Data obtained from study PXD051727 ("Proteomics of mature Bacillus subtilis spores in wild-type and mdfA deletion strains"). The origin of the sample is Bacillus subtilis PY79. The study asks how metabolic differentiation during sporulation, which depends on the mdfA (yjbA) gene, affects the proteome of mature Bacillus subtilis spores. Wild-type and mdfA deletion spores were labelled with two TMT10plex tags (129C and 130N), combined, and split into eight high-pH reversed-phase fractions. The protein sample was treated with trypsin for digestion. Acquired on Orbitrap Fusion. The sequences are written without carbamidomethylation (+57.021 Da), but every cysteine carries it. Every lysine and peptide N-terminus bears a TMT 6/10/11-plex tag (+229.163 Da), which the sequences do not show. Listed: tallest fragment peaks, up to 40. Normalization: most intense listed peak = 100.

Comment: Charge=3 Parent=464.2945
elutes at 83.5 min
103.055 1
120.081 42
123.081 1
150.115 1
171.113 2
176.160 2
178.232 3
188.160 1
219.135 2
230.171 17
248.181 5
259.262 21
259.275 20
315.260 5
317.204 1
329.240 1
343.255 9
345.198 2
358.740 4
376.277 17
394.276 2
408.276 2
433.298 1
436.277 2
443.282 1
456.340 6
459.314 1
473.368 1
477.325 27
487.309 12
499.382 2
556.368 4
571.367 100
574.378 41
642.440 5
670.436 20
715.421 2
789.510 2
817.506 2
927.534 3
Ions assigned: 120.081 is imm. F | 230.171 is cleaved tag | 315.260 is a1 | 343.255 is b1 | 376.277 is y1 | 456.340 is b2 | 459.314 is y2-H2O | 477.325 is y2 | 556.368 is y3-H2O | 571.367 is b3 | 574.378 is y3 | 642.440 is a4 | 670.436 is b4 | 789.510 is a5 | 817.506 is b5
First choice: ILN(+0.98)VFPTK
Certainty: 99%
Modifications: deamidation on N3
Theoretical neutral mass: 1389.8637 Da
Matched intensity: 76%
Cleavages seen: 7 of 7
Organism: Bacillus subtilis
Measured neutral mass: 1389.862 Da
Order taken from the database: none